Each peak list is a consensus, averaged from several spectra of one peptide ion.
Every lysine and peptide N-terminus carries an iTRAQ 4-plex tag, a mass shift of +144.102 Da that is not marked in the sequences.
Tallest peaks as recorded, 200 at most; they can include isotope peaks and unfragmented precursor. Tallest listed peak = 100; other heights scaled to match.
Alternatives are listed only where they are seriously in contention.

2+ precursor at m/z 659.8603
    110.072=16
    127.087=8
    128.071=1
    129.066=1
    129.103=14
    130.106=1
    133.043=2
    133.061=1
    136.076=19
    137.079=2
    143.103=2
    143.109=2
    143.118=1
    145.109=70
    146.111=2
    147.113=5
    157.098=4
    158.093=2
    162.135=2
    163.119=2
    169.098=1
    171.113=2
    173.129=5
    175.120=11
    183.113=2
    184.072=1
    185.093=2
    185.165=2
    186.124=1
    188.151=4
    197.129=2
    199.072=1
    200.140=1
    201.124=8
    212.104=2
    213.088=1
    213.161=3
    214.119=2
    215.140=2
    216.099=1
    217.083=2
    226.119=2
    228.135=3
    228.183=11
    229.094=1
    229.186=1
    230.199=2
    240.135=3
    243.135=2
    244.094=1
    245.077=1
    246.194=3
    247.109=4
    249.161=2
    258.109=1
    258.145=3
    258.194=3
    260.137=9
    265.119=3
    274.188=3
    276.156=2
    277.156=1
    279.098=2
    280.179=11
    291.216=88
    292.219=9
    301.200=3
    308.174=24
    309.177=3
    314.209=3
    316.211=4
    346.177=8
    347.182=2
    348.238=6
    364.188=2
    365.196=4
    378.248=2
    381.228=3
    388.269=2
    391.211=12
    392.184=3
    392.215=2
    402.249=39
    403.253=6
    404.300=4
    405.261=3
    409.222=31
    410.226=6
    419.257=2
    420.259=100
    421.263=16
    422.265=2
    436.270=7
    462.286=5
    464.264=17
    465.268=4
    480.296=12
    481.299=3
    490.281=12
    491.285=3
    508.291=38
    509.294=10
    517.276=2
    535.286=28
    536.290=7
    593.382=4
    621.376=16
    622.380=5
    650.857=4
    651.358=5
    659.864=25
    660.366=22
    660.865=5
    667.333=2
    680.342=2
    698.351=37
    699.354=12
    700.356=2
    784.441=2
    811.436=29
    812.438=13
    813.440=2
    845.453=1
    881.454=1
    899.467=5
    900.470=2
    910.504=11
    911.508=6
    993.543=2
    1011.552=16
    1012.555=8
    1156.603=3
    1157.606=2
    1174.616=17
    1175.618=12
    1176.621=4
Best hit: YTVLYDEK [0.99]
Mods: only the fixed ones | Molecular formula: C56[13C]6H95N11[15N]2O18 | Calculated monoisotopic mass: 1317.7060 Da | Residues the ladder does not order: none
Assigned peaks: y2 420.259; y1 291.216; cleaved tag 145.109; y2-H2O 402.249; b3 508.291; y4 698.351; b2 409.222; y5 811.436; y3 535.286; precursor²⁺ 659.864; b1 308.174; precursor²⁺+i 660.366; Y immonium 136.076; b4 621.376; y2+i 421.263; y7 1011.552; y5+i 812.438; b3-H2O 490.281; y4+i 699.354; b2-H2O 391.211; a3 480.296; y6 910.504; a1 280.179; b3+i 509.294; y1+i 292.219; y7+i 1012.555; int. TV 201.124; y3+i 536.290; y2-H2O+i 403.253; b2+i 410.226; y6+i 911.508; b6 899.467; int. TV-CO 173.129; precursor²⁺+2i 660.865; b4+i 622.380; precursor-H2O²⁺+i 651.358; precursor-H2O²⁺ 650.857; a4 593.382; b1+i 309.177; y1-NH3 274.188; int. LYD 392.184; a2 381.228; int. TVL 314.209; a3+i 481.299; int. VL 213.161; b3-H2O+i 491.285; y4+2i 700.356; y5+2i 813.440; int. VL-CO 185.165; int. LY-CO 249.161; b6+i 900.470; cleaved tag+i 146.111; y3-H2O 517.276; y4-H2O 680.342; b5 784.441; b2-H2O+i 392.215; y7-H2O 993.543; y2+2i 422.265; Y immonium+i 137.079; int. TV-H2O 183.113; int. YD 279.098; int. DE-CO 217.083; int. LY 277.156; int. DE 245.077; b6-H2O 881.454

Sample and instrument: The sample originates from Plasmodium falciparum. Fragmented using HCD.